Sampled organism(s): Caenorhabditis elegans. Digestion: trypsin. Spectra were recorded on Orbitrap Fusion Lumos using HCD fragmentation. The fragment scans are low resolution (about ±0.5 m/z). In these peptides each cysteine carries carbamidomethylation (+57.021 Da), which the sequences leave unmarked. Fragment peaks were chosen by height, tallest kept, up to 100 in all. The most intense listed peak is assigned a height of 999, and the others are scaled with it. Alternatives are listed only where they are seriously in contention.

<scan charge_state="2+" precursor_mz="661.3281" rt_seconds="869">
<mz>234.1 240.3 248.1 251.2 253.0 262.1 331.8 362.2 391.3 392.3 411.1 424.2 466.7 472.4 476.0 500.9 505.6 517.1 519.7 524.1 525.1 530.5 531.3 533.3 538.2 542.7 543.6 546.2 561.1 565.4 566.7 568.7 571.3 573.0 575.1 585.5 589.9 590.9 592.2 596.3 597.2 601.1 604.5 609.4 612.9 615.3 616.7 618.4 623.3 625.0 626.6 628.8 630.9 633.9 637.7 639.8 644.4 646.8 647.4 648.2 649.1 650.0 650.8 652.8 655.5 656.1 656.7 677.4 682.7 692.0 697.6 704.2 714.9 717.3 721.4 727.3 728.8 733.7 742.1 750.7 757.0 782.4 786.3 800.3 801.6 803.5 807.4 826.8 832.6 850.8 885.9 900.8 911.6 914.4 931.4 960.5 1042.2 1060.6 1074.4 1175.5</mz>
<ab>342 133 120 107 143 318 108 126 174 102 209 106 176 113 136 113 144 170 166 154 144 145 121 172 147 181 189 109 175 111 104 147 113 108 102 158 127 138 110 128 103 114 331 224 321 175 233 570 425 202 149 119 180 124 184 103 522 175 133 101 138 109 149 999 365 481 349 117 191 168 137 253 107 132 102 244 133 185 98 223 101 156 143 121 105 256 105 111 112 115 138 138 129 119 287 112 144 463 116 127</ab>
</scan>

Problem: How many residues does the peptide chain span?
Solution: It has 11 residues.

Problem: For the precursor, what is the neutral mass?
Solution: The calculation (m/z − 1.00728) × 2 returns 1320.642 Da.

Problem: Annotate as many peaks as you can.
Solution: b5 (618.4); y9 (1060.6); a2 (234.1); y10^2 (604.5); b2 (262.1); y8 (931.4); y7 (803.5); b3 (391.3); b10 (1175.5); y3 (362.2); y2 (248.1); b9 (1074.4); b8 (960.5)

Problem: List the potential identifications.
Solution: NFEQVARDNTK
Assignment confidence: near certain
Next best: none found

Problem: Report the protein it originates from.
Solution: Protein disulfide-isomerase 2 (pdi-2, Q17770), residues 372 to 382.

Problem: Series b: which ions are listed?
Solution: b2, b3, b5, b8, b9 and b10.

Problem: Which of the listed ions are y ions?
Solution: y2, y3, y7, y8, y9 and y10.